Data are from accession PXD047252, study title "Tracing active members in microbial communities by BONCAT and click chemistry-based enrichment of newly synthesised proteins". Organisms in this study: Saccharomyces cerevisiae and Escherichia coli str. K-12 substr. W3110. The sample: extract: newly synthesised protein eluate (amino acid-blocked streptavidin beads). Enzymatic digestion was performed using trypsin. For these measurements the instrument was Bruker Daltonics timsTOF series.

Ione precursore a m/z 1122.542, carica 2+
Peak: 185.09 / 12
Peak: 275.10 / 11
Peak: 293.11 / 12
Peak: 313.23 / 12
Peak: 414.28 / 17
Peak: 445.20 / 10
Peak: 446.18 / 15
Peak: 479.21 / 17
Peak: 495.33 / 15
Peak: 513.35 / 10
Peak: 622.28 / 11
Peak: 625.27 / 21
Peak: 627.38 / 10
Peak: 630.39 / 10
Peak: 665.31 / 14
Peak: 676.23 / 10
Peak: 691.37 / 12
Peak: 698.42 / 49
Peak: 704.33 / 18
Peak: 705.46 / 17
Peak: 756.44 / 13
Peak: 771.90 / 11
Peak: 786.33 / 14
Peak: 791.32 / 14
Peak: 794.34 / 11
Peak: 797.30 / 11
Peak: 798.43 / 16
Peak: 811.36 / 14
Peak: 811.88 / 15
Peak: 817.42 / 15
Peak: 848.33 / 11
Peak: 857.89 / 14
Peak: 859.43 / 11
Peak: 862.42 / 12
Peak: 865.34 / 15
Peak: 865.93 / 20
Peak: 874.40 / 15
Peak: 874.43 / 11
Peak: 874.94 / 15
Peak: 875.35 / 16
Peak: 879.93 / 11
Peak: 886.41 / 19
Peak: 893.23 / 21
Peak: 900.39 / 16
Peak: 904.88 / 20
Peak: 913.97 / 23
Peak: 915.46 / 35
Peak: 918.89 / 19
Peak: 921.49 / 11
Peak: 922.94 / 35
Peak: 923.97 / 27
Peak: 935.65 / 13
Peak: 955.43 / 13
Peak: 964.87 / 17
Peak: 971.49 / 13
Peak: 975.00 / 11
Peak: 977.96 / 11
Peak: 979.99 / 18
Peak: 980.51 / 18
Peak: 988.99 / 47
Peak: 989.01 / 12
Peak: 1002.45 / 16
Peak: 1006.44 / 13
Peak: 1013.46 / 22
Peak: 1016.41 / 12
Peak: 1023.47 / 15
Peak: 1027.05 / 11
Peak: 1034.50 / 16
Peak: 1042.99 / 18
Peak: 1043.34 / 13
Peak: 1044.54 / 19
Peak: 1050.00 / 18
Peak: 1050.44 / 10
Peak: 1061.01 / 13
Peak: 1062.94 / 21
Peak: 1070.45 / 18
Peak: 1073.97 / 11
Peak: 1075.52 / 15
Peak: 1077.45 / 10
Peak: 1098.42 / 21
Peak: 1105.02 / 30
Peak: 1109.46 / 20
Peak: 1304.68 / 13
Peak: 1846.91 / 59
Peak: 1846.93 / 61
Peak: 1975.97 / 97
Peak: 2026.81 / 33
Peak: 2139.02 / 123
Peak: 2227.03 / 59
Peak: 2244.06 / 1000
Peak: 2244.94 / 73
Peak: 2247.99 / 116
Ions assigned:
414.28  b4
479.21  y4-H2O
495.33  b5-H2O
513.35  b5
627.38  b6
698.42  b7
811.36  y7
865.93  b17-NH3++
874.43  b17++
915.46  b18-NH3++
923.97  b18++
1044.54  b11
1061.01  b20-H2O++
1304.68  b13
1846.93  b18
1975.97  b19
2139.02  b20
2244.06  prec
Possible sequences:
- KATIVNAGSSDFLEGEQVEYS (99%)
PTMs: none | Molecular formula: C97H150N24O37 | Backbone bonds with an ion: 11 of 20 | Protein: DNA-directed RNA polymerase subunit beta' (rpoC, P0A8T8) | Position in protein: 1263-1283 | Specificity: one end was not made by the enzyme